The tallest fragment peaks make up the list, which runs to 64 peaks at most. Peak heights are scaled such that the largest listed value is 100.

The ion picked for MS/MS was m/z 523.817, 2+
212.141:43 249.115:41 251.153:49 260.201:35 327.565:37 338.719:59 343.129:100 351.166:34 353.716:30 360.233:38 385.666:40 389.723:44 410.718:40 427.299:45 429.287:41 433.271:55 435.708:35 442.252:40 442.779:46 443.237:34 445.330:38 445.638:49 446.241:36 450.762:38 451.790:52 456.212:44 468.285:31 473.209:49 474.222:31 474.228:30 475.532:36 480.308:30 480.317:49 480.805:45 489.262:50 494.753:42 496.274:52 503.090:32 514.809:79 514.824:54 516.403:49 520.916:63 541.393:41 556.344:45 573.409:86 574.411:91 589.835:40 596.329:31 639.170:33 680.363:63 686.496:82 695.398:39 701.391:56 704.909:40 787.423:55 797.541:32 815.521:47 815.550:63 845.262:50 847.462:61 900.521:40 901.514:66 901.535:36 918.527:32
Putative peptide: SGSELGKKLK, probability 0.99
PTMs: none | Calculated mass: 1045.6132 Da | Explained intensity: 24% | Species: Mus musculus
Peaks accounted for:
212.141 43 none
249.115 41 none
251.153 49 none
260.201 35 y2
327.565 37 none
338.719 59 none
343.129 100 b4-18
351.166 34 none
353.716 30 none
360.233 38 none
385.666 40 none
389.723 44 none
410.718 40 none
427.299 45 none
429.287 41 none
433.271 55 none
435.708 35 none
442.252 40 b9-17^2+
442.779 46 y8-18^2+
443.237 34 none
445.330 38 none
445.638 49 none
446.241 36 none
450.762 38 b9^2+
451.790 52 y8^2+
456.212 44 b5-18
468.285 31 none
473.209 49 none
474.222 31 b5
474.228 30 none
475.532 36 none
480.308 30 none
480.317 49 none
480.805 45 none
489.262 50 none
494.753 42 none
496.274 52 none
503.090 32 none
514.809 79 p-18^2+
514.824 54 none
516.403 49 none
520.916 63 none
541.393 41 none
556.344 45 none
573.409 86 y5
574.411 91 none
589.835 40 none
596.329 31 none
639.170 33 none
680.363 63 none
686.496 82 y6
695.398 39 none
701.391 56 none
704.909 40 none
787.423 55 b8
797.541 32 none
815.521 47 none
815.550 63 none
845.262 50 none
847.462 61 none
900.521 40 b9
901.514 66 none
901.535 36 none
918.527 32 none

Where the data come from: Species of origin: Mus musculus. Digestion: none; peptides measured without protease treatment. MS instrument: timsTOF HT.